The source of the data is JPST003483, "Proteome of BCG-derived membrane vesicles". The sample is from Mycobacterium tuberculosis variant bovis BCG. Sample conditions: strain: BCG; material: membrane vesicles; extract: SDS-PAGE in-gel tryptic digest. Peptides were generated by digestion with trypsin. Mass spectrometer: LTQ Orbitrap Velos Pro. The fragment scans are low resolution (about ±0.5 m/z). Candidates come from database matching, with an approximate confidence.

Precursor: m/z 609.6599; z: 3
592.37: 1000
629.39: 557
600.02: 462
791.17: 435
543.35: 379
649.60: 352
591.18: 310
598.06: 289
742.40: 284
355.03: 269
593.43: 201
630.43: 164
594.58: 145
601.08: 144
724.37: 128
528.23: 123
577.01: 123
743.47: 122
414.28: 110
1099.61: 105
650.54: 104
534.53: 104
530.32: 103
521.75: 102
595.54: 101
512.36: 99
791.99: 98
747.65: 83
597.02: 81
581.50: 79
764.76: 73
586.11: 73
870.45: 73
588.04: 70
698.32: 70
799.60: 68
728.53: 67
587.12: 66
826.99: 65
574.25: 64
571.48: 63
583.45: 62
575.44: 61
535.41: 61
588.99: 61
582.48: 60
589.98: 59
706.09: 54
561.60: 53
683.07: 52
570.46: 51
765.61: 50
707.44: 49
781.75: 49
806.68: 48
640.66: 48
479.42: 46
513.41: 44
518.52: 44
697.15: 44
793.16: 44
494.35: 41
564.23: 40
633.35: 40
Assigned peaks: y4 (414.28); y5 (528.23); y7 (728.53); y9++ (479.42); y11++ (543.35); y13++ (649.60); y14++ (706.09); b5 (530.32); b7 (742.40); b8 (799.60); b9 (870.45); b11 (1099.61); b14++ (707.44); b16++ (791.17); b17++ (826.99); y11-H2O++ (534.53); b5-H2O (512.36); b7-H2O (724.37); y12++ or b12++ (600.02); y6 or b6 (629.39); b5-H2O iso1 (513.41); b7 iso1 (743.47)
Peptide: TDVTIVIGANDVTNPAAR - near certain, 99%
Mods: none
Molecular formula: C77H131N23O28
Theoretical neutral mass: 1825.9534 Da
Mass error: +2.4 ppm
Share of listed intensity explained: 45%
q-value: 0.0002
Order not shown by the fragments: T1-T4, V6-I7, N10-D11, V12-T13, P15-A16